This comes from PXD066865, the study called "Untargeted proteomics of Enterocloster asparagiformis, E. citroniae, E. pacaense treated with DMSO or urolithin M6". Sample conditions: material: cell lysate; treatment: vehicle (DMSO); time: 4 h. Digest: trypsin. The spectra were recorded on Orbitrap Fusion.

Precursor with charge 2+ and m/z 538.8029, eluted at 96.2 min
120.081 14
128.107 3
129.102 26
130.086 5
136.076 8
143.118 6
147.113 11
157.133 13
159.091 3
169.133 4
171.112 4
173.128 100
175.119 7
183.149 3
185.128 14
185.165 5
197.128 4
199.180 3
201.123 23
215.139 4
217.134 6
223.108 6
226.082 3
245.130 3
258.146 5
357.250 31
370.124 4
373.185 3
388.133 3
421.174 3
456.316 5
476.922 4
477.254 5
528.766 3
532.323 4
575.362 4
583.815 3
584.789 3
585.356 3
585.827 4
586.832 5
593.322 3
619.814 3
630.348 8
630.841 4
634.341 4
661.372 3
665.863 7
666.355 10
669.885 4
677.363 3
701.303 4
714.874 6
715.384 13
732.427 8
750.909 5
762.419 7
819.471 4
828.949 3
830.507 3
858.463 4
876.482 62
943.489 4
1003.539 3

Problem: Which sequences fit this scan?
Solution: {"SIGSFEVPIK": 0.99}

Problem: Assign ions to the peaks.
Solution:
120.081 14 F immonium
128.107 3 unassigned
129.102 26 y1-H2O
130.086 5 y1-NH3
136.076 8 unassigned
143.118 6 int. IG-CO
147.113 11 y1
157.133 13 unassigned
159.091 3 unassigned
169.133 4 int. VP-CO
171.112 4 int. IG
173.128 100 a2
175.119 7 unassigned
183.149 3 unassigned
185.128 14 unassigned
185.165 5 unassigned
197.128 4 int. VP
199.180 3 unassigned
201.123 23 b2
215.139 4 unassigned
217.134 6 unassigned
223.108 6 unassigned
226.082 3 unassigned
245.130 3 unassigned
258.146 5 b3
357.250 31 y3
370.124 4 unassigned
373.185 3 unassigned
388.133 3 unassigned
421.174 3 int. GSFE
456.316 5 y4
476.922 4 unassigned
477.254 5 unassigned
528.766 3 unassigned
532.323 4 unassigned
575.362 4 unassigned
583.815 3 unassigned
584.789 3 unassigned
585.356 3 y5
585.827 4 unassigned
586.832 5 unassigned
593.322 3 unassigned
619.814 3 unassigned
630.348 8 unassigned
630.841 4 unassigned
634.341 4 unassigned
661.372 3 unassigned
665.863 7 unassigned
666.355 10 unassigned
669.885 4 unassigned
677.363 3 unassigned
701.303 4 unassigned
714.874 6 unassigned
715.384 13 unassigned
732.427 8 y6
750.909 5 unassigned
762.419 7 unassigned
819.471 4 unassigned
828.949 3 unassigned
830.507 3 unassigned
858.463 4 y8-H2O
876.482 62 y8
943.489 4 unassigned
1003.539 3 unassigned

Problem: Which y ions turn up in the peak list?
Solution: y1, y3, y4, y5, y6 and y8.